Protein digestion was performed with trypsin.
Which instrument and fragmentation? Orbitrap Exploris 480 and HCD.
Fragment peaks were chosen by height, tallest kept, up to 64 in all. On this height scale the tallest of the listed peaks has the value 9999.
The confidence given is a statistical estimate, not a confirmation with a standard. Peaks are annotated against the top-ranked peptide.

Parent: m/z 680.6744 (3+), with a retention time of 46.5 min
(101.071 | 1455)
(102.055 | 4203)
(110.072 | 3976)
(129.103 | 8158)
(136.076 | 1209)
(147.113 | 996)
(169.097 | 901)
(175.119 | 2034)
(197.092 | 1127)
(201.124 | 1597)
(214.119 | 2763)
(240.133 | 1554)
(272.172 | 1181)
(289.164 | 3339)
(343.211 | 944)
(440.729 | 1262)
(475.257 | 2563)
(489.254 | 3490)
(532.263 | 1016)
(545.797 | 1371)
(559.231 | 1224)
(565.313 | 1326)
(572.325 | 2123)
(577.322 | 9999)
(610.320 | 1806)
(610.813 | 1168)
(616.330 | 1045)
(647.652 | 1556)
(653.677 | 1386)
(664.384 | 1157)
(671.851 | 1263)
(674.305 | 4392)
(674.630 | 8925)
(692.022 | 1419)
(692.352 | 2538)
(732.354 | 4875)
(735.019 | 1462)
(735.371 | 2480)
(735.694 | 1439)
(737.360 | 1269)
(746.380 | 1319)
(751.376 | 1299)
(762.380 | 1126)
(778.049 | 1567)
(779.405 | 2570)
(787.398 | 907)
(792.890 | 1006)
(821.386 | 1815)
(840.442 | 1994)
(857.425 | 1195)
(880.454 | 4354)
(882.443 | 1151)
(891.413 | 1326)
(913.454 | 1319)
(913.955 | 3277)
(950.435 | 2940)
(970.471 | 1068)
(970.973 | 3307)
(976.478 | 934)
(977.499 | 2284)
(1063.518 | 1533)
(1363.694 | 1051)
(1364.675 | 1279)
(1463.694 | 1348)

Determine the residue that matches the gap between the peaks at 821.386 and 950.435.
Subtraction gives 129.049, which matches the residue mass of glutamate (E) (129.043).

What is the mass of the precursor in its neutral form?
Evaluating 3 × (m/z − 1.00728) gives 2039.001 Da.

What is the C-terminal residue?
Arginine, symbol R.

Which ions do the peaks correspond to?
- 102.055: Imm-E
- 110.072: Imm-H
- 169.097: internal-AP
- 175.119: y1+
- 197.092: b2-NH3+
- 214.119: b2+
- 272.172: y2+
- 289.164: y5++
- 343.211: y3+
- 489.254: b8++
- 532.263: y9++
- 545.797: b9++
- 577.322: y5+
- 610.320: b10++
- 647.652: y16+++
- 692.352: y6+
- 732.354: b12++
- 792.890: y13++
- 821.386: y7+
- 840.442: b7+
- 913.955: y15++
- 950.435: y8+
- 970.973: y16++
- 977.499: b8+
- 1063.518: y9+
- 1463.694: b12+

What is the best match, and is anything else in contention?
* VNLERPMHLEEDPHAPR, confident, 99%
Likely also present: VNDM[Oxidation]AKPEASVTDVDFKR, charge 3, m/z 680.00; its peaks: y4+ 565.313, y5+ 664.384, y6+ 779.405, y7+ 880.454, y12+ 1363.694